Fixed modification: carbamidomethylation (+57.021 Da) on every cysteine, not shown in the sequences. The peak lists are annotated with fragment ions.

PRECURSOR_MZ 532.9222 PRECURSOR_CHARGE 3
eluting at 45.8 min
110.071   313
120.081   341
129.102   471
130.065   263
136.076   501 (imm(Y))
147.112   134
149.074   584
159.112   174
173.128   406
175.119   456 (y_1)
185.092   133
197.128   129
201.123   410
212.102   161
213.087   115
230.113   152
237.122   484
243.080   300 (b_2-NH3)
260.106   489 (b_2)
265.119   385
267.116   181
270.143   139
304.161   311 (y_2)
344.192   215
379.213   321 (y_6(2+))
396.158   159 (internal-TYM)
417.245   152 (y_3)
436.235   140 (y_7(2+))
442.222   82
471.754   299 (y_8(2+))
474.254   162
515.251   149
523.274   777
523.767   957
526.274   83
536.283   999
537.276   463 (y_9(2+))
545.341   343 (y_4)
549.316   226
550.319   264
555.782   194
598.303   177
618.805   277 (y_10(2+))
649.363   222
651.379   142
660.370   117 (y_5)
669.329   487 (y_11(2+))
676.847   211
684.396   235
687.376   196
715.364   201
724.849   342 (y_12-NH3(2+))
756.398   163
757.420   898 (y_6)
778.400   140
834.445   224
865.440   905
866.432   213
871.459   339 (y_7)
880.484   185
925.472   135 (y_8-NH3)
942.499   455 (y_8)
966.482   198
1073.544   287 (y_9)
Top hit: MQTYMANPDKIER, probability 99%
PTMs: none; Chemical formula: C67H109N19O22S2; Mass error: +0.7 ppm; Bond coverage: 11 of 12; Precursor neutral mass: 1595.745 Da; Order not fixed by the main ion series: M1-Q2

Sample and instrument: Peptides were produced with trypsin as the protease.